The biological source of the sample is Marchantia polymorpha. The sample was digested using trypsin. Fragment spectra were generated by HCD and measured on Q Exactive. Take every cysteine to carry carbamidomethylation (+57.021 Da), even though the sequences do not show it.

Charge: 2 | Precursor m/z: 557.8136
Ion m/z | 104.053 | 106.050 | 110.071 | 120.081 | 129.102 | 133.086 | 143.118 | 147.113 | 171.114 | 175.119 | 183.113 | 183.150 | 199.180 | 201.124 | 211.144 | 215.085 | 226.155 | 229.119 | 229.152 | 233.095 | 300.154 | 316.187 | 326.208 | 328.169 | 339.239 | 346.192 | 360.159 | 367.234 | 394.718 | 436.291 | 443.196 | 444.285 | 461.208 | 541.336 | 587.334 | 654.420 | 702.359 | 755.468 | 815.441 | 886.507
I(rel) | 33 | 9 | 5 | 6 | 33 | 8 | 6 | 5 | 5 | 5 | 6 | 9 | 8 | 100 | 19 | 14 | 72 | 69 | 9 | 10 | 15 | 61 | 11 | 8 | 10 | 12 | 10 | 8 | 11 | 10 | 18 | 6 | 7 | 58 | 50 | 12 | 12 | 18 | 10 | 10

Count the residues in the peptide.
10 residues long.

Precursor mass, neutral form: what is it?
1113.613 Da, i.e. (m/z − 1.00728) × 2.

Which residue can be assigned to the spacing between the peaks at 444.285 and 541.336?
It works out to 97.051, which fits proline (P) (residue mass 97.053).

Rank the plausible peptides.
DLMTLPKPLS
Match confidence: 99%

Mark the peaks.
ion	m/z
y1	106.050
y3	316.187
y4	444.285
y5	541.336
y6	654.420
y7	755.468
y8	886.507
b2	229.119
b3	360.159
b4	461.208
b4-H2O	443.196
a2	201.124
internal LP-CO	183.150
internal LP	211.144
internal MT-H2O	215.085
internal PK	226.155
internal MT	233.095
internal LPK	339.239
internal LPKP	436.291
M immonium	104.053

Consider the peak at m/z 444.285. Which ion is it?
The peak at m/z 444.285 is y4: the last 4 residues (KPLS), charge 1+.

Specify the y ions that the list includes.
y1, y3, y4, y5, y6, y7 and y8.